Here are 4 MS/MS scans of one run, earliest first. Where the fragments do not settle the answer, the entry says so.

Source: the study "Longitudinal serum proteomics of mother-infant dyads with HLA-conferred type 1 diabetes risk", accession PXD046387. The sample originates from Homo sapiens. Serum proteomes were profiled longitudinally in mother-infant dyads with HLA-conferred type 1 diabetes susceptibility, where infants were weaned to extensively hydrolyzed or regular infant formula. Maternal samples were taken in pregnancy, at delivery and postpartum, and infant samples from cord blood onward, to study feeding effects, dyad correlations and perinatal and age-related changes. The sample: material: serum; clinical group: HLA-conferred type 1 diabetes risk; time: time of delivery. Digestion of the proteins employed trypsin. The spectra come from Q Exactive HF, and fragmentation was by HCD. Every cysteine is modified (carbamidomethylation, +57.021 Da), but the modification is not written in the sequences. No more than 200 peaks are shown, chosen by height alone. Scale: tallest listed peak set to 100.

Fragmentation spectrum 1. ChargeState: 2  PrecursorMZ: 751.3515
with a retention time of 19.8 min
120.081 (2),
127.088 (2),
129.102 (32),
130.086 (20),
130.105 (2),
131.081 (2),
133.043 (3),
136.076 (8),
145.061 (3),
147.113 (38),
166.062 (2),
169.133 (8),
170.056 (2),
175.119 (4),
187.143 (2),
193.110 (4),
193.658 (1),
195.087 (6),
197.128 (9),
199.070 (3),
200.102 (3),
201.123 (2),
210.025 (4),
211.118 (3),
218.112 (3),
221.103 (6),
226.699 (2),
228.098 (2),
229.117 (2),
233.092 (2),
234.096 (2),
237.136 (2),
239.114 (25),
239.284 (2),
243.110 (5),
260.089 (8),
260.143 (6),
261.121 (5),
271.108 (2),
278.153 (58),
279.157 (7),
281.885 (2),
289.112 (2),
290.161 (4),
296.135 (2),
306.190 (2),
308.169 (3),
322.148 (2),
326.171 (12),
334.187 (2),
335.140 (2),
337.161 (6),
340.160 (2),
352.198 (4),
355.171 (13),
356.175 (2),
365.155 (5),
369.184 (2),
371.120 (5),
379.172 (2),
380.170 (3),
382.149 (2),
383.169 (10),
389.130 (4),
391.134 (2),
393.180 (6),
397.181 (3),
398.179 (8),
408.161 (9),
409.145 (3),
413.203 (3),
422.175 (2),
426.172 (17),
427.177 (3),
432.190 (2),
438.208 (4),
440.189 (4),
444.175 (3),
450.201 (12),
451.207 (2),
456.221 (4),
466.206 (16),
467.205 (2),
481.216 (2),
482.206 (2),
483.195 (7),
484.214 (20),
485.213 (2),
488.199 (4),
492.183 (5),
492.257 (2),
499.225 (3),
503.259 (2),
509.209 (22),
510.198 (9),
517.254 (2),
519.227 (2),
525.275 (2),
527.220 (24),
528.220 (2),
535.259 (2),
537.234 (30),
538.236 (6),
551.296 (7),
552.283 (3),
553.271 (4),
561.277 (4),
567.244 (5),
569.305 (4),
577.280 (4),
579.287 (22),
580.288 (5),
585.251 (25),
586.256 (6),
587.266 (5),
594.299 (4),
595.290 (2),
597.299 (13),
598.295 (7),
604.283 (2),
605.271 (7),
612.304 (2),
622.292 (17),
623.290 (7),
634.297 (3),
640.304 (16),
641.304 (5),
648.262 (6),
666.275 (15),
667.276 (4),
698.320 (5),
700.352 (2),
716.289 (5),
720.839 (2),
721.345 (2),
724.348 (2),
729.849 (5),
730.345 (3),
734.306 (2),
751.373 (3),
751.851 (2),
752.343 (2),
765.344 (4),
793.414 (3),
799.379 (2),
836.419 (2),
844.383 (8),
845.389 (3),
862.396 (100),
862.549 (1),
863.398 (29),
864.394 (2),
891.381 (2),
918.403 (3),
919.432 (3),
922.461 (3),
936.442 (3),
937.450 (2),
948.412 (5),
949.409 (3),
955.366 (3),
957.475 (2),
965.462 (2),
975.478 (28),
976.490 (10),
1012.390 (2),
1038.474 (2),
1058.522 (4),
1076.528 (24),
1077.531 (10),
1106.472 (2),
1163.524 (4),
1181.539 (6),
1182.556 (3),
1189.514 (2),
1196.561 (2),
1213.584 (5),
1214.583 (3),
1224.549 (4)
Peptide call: [+43.0058]-SGTHTLPVESGDMK
Chance of being right: 85%
Close rivals: none in contention
Monoisotopic mass: 1500.6879 Da | Mass error: +0.4 ppm | Protein's organism: Homo sapiens | Precursor neutral mass: 1500.688 Da
Fragment matches:
m/z 129.102: y1-H2O
m/z 130.086: y1-NH3
m/z 130.105: y1-H2O iso1
m/z 145.061: internal-SG
m/z 147.113: y1
m/z 169.133: internal-PV-CO
m/z 170.056: b2-H2O
m/z 197.128: internal-PV
m/z 201.123: internal-VE-CO
m/z 211.118: internal-TH-CO
m/z 221.103: internal-TH-H2O
m/z 229.117: internal-VE
m/z 239.114: internal-TH
m/z 260.089: internal-SGD
m/z 260.143: y2-H2O
m/z 261.121: a3
m/z 278.153: y2
m/z 279.157: y2 iso1
m/z 289.112: b3
m/z 296.135: internal-GTH
m/z 322.148: internal-THT-H2O
m/z 326.171: internal-PVE
m/z 334.187: internal-HTL-H2O
m/z 340.160: internal-THT
m/z 352.198: internal-HTL
m/z 369.184: b7++
m/z 389.130: internal-ESGD
m/z 393.180: y3
m/z 397.181: internal-GTHT
m/z 398.179: a4
m/z 408.161: b4-H2O
m/z 413.203: internal-PVES
m/z 426.172: b4
m/z 427.177: b4 iso1
m/z 432.190: y4-H2O
m/z 450.201: y4
m/z 451.207: y4 iso1
m/z 499.225: a5
m/z 509.209: b5-H2O
m/z 519.227: y5-H2O
m/z 527.220: b5
m/z 528.220: b5 iso1
m/z 537.234: y5
m/z 538.236: y5 iso1
m/z 585.251: internal-PVESGD
m/z 586.256: internal-PVESGD iso1
m/z 598.295: y11-H2O++
m/z 622.292: b6-H2O
m/z 623.290: b6-H2O iso1
m/z 640.304: b6
m/z 641.304: b6 iso1
m/z 648.262: y6-H2O
m/z 666.275: y6
m/z 667.276: y6 iso1
m/z 765.344: y7
m/z 836.419: b8
m/z 844.383: y8-H2O
m/z 845.389: y8-H2O iso1
m/z 862.396: y8
m/z 863.398: y8 iso1
m/z 864.394: y8 iso2
m/z 957.475: y9-H2O
m/z 965.462: b9
m/z 975.478: y9
m/z 976.490: y9 iso1
m/z 1058.522: y10-H2O
m/z 1076.528: y10
m/z 1077.531: y10 iso1
m/z 1196.561: y11-NH3
m/z 1213.584: y11
m/z 1214.583: y11 iso1
m/z 1224.549: b12

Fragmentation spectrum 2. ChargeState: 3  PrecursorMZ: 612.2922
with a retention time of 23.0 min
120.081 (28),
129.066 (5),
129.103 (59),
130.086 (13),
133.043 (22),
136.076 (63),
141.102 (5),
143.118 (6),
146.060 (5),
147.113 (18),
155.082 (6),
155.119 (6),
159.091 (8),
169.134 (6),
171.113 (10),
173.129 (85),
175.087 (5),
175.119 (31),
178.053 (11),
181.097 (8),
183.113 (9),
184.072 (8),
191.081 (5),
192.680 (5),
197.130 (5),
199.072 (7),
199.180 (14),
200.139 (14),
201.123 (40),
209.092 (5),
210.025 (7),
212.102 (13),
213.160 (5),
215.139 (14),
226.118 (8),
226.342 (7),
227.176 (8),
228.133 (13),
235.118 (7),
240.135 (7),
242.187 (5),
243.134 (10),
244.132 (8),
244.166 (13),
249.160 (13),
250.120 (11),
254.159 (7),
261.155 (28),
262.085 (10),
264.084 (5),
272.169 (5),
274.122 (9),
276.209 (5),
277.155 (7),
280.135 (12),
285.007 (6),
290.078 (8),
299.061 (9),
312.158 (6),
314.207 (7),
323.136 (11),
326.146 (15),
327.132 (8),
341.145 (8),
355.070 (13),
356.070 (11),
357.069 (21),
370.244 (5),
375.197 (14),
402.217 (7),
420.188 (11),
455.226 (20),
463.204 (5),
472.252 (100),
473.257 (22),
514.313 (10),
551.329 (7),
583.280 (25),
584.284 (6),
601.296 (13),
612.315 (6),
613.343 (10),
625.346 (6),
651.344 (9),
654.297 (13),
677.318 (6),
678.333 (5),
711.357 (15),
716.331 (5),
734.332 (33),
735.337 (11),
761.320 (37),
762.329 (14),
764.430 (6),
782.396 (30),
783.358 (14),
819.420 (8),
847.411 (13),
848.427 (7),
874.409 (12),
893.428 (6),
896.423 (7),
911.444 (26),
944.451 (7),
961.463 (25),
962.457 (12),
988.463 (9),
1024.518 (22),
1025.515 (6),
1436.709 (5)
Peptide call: KLCMGSGLNLCEPNNK
Chance of being right: 99%
Close rivals: none in contention
Monoisotopic mass: 1833.8536 Da | Mass error: +0.7 ppm | Protein's organism: Homo sapiens | Precursor neutral mass: 1833.855 Da
Fragment matches:
m/z 129.103: y1-H2O
m/z 130.086: y1-NH3
m/z 133.043: immonium C(cam)
m/z 147.113: y1
m/z 242.187: b2
m/z 244.132: y2-NH3
m/z 261.155: y2
m/z 323.136: internal-EPN-H2O
m/z 326.146: internal-PNN
m/z 341.145: internal-EPN
m/z 375.197: y3
m/z 402.217: b3
m/z 455.226: y4-NH3
m/z 472.252: y4
m/z 473.257: y4 iso1
m/z 583.280: y5-H2O
m/z 584.284: y5-H2O iso1
m/z 601.296: y5
m/z 677.318: b6
m/z 716.331: b7-H2O
m/z 734.332: b7
m/z 735.337: b7 iso1
m/z 761.320: y6
m/z 762.329: y6 iso1
m/z 819.420: a8
m/z 847.411: b8
m/z 874.409: y7
m/z 961.463: b9
m/z 988.463: y8

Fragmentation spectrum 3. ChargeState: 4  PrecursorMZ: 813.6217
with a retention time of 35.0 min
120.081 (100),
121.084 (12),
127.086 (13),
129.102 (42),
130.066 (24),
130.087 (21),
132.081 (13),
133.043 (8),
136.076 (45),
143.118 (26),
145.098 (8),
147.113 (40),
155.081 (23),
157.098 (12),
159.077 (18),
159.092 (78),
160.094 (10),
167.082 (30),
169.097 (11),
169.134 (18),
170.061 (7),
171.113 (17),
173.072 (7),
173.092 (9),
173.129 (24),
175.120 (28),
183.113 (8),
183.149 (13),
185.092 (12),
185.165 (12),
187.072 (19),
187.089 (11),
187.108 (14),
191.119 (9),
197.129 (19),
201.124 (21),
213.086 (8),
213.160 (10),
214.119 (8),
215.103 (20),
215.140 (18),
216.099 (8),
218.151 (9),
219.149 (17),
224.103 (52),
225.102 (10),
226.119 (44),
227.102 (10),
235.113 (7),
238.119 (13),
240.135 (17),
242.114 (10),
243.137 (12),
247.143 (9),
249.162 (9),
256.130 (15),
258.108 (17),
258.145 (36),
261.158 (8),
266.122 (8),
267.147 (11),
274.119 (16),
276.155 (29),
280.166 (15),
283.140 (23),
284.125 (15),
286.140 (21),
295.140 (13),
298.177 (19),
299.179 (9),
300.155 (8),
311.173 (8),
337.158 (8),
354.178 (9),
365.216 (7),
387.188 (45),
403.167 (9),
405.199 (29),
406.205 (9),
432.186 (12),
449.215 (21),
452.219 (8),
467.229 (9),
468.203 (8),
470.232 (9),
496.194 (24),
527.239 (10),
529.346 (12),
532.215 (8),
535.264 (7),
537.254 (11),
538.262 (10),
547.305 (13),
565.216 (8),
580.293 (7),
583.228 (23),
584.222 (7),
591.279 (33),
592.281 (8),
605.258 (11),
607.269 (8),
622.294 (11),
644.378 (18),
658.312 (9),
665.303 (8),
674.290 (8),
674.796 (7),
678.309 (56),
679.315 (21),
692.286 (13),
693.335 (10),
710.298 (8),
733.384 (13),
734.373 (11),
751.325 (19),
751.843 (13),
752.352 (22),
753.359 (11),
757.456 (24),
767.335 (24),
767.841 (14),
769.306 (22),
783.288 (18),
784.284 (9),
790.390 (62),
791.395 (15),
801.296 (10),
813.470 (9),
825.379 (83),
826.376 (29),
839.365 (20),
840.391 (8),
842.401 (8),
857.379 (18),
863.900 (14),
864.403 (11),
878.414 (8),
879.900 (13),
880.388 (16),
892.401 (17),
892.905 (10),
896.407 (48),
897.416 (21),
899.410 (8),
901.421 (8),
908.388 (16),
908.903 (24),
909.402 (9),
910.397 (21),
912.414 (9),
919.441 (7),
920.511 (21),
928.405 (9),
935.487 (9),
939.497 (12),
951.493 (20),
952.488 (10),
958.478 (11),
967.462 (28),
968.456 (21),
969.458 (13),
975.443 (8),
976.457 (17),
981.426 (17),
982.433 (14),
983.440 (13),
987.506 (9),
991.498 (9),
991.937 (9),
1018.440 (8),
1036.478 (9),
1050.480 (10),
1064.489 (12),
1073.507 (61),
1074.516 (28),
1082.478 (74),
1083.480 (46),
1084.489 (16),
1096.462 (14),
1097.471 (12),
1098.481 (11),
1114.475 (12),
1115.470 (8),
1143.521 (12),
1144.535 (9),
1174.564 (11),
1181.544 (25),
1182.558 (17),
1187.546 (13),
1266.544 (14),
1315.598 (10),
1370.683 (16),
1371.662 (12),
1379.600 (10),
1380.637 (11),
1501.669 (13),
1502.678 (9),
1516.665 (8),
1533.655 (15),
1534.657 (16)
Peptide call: DGWHSWPIAHQW[+31.9898]PQGPSAVDAAFSWEEK
Chance of being right: 75%
Close rivals: DGWHSW[+31.9898]PIAHQWPQGPSAVDAAFSWEEK, 5%
Precursor neutral mass: 3250.458 Da
Fragment matches (best match):
m/z 120.081: immonium F
m/z 121.084: immonium F iso1
m/z 129.102: y1-H2O
m/z 130.066: y2-NH3++
m/z 130.087: y1-NH3
m/z 147.113: y1
m/z 159.092: immonium W
m/z 160.094: immonium W iso1
m/z 224.103: internal-GPS-H2O
m/z 238.119: internal-PSA-H2O
m/z 242.114: internal-GPS
m/z 256.130: internal-PSA
m/z 258.108: internal-DAA
m/z 258.145: y2-H2O
m/z 276.155: y2
m/z 283.140: internal-PQG
m/z 286.140: internal-AVD
m/z 387.188: y3-H2O
m/z 405.199: y3
m/z 406.205: y3 iso1
m/z 468.203: a4
m/z 496.194: b4
m/z 538.262: internal-PQGPSA
m/z 565.216: b5-H2O
m/z 583.228: b5
m/z 591.279: y4
m/z 592.281: y4 iso1
m/z 658.312: b11++
m/z 678.309: y5
m/z 679.315: y5 iso1
m/z 767.335: b12++
m/z 767.841: b12++ iso1
m/z 769.306: b6
m/z 825.379: y6
m/z 826.376: y6 iso1
m/z 878.414: y7-H2O
m/z 879.900: b14++
m/z 896.407: y7
m/z 897.416: y7 iso1
m/z 899.410: b15-H2O++
m/z 908.388: b15++
m/z 919.441: y24+++
m/z 967.462: y8
m/z 991.937: b17-NH3++
m/z 1050.480: b9
m/z 1064.489: y9-H2O
m/z 1082.478: y9
m/z 1083.480: y9 iso1
m/z 1084.489: precursor+++
m/z 1181.544: y10
m/z 1187.546: b10
m/z 1315.598: b11
m/z 1516.665: b12-NH3
m/z 1533.655: b12
m/z 1534.657: b12 iso1

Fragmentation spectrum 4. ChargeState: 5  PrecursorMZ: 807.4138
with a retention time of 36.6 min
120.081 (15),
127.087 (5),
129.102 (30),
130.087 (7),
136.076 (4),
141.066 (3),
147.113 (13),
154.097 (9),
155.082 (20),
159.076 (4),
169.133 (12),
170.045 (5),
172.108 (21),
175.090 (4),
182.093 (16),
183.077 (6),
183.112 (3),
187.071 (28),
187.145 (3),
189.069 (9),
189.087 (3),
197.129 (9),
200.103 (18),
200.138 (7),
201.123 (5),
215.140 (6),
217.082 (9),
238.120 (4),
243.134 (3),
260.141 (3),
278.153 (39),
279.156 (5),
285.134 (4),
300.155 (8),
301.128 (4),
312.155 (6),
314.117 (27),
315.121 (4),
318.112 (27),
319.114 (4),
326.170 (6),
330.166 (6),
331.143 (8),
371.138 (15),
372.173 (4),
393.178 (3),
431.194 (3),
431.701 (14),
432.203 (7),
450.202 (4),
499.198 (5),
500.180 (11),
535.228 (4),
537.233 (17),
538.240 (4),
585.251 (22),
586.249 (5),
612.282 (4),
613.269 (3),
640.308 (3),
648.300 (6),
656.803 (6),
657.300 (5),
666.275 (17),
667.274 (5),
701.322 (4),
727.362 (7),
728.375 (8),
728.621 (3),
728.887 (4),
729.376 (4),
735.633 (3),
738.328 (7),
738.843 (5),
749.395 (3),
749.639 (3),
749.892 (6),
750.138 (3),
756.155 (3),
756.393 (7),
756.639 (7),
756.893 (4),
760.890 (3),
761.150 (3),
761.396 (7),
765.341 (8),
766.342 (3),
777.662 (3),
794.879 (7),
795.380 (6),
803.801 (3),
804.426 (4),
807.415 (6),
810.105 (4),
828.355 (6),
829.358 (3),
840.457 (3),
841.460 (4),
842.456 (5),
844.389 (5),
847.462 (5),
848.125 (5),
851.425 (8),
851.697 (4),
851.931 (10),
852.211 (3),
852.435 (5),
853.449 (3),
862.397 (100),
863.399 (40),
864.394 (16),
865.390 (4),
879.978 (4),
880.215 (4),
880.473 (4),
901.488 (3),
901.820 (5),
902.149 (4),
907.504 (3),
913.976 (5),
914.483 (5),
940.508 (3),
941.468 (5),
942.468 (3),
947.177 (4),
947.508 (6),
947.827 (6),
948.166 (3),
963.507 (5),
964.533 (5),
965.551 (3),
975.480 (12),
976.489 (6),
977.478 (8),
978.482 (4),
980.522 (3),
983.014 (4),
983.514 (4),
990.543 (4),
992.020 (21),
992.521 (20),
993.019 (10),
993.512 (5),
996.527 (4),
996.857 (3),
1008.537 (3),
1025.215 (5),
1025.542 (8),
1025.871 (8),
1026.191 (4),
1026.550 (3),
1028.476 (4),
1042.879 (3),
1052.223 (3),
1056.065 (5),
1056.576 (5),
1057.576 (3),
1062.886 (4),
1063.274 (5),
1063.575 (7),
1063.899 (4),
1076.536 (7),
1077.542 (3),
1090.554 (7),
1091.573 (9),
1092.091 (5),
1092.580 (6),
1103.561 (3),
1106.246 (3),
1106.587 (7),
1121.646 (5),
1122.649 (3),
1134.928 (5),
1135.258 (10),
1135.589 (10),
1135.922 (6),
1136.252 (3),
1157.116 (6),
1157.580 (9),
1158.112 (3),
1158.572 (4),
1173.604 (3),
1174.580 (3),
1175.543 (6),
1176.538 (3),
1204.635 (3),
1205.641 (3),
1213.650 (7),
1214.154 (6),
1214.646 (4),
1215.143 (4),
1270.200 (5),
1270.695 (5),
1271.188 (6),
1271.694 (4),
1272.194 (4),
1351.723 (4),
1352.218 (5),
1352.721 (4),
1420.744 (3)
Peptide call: QAMGELSELSFHYLIMAKGVIVRSGTHTLPVESGDMK as its M+1 isotope
Chance of being right: 99%
Close rivals: none in contention
Monoisotopic mass: 4031.0319 Da | Protein's organism: Homo sapiens | Precursor neutral mass: 4032.033 Da (M+1 peak)
Fragment matches:
m/z 120.081: immonium F
m/z 129.102: y1-H2O
m/z 130.087: y1-NH3
m/z 136.076: immonium Y
m/z 141.066: internal-GT-H2O
m/z 147.113: y1
m/z 159.076: internal-GT
m/z 169.133: internal-PV-CO
m/z 172.108: a2
m/z 182.093: b2-H2O
m/z 183.077: b2-NH3
m/z 183.112: internal-LS-H2O
m/z 187.071: internal-GE
m/z 187.145: internal-TL-CO
m/z 189.069: internal-MG
m/z 189.087: internal-SE-CO
m/z 197.129: internal-PV
m/z 200.103: b2
m/z 200.138: internal-AK
m/z 201.123: internal-LS
m/z 215.140: internal-TL
m/z 217.082: internal-SE
m/z 243.134: internal-EL
m/z 260.141: y2-H2O
m/z 278.153: y2
m/z 279.156: y2 iso1
m/z 285.134: internal-FH
m/z 300.155: internal-GEL
m/z 301.128: internal-HY
m/z 312.155: internal-ELS-H2O
m/z 314.117: b3-NH3
m/z 315.121: b3-NH3 iso1
m/z 318.112: internal-MGE
m/z 319.114: internal-MGE iso1
m/z 326.170: internal-PVE
m/z 330.166: internal-ELS
m/z 331.143: b3
m/z 371.138: b4-NH3
m/z 393.178: y3
m/z 431.194: internal-MGEL
m/z 431.701: y8++
m/z 432.203: y8++ iso1
m/z 450.202: y4
m/z 499.198: b5-H2O
m/z 500.180: b5-NH3
m/z 535.228: internal-SFHY
m/z 537.233: y5
m/z 538.240: y5 iso1
m/z 585.251: internal-PVESGD
m/z 612.282: b6-H2O
m/z 613.269: b6-NH3
m/z 656.803: b12-H2O++
m/z 657.300: b12-H2O++ iso1
m/z 666.275: y6
m/z 667.274: y6 iso1
m/z 738.328: b13-H2O++
m/z 765.341: y7
m/z 766.342: y7 iso1
m/z 794.879: b14-H2O++
m/z 795.380: b14-H2O++ iso1
m/z 803.801: precursor-NH3^5
m/z 828.355: b8-H2O
m/z 829.358: b8-H2O iso1
m/z 844.389: y8-H2O
m/z 851.425: b15-H2O++
m/z 851.931: b15-H2O++ iso1
m/z 852.435: b15-H2O++ iso2
m/z 862.397: y8
m/z 863.399: y8 iso1
m/z 901.488: y25+++
m/z 901.820: y25+++ iso1
m/z 902.149: y25+++ iso2
m/z 913.976: y17++
m/z 914.483: y17++ iso1
m/z 947.177: y26+++
m/z 947.508: y26+++ iso1
m/z 963.507: y18++
m/z 975.480: y9
m/z 976.489: y9 iso1
m/z 983.014: y19-H2O++
m/z 983.514: y19-H2O++ iso1
m/z 992.020: y19++
m/z 992.521: y19++ iso1
m/z 993.019: y19++ iso2
m/z 1025.215: y28+++
m/z 1025.542: y28+++ iso1
m/z 1025.871: y28+++ iso2
m/z 1028.476: b10-H2O
m/z 1056.065: y20++
m/z 1056.576: y20++ iso1
m/z 1062.886: y29+++
m/z 1076.536: y10
m/z 1077.542: y10 iso1
m/z 1091.573: y21++
m/z 1103.561: b20++
m/z 1134.928: y31+++
m/z 1135.258: y31+++ iso1
m/z 1135.589: y31+++ iso2
m/z 1135.922: y31+++ iso3
m/z 1157.116: y22++
m/z 1175.543: b11-H2O
m/z 1176.538: b11-H2O iso1
m/z 1204.635: y23-H2O++
m/z 1213.650: y23++
m/z 1214.154: y23++ iso1
m/z 1214.646: y23++ iso2
m/z 1215.143: y23++ iso3
m/z 1270.200: y24++
m/z 1270.695: y24++ iso1
m/z 1271.188: y24++ iso2
m/z 1271.694: y24++ iso3
m/z 1351.723: y25++
m/z 1352.218: y25++ iso1
m/z 1352.721: y25++ iso2